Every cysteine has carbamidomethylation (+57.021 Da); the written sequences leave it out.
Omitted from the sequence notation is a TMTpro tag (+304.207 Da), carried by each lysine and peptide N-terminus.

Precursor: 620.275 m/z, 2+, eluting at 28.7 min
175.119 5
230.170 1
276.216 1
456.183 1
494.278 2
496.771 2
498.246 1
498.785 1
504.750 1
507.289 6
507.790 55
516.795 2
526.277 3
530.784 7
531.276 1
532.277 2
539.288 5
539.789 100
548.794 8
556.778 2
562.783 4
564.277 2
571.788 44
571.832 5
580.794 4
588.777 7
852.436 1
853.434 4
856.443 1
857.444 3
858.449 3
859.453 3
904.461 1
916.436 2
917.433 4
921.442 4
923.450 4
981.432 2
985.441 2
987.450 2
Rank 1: M[Oxidation]GLS[Phospho]M[Oxidation]ER - 60%
Fragment matches: {"175.119": "y1"}

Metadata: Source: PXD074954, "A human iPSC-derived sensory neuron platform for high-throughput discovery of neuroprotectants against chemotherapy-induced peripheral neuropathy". Sample source (organism): Homo sapiens. Sample conditions: run type: fraction series; extract: Fe-NTA phosphopeptide enrichment; fraction: 9. Proteins were cut into peptides with trypsin. The fragmentation method was HCD, and the measurements were made on Orbitrap Ascend.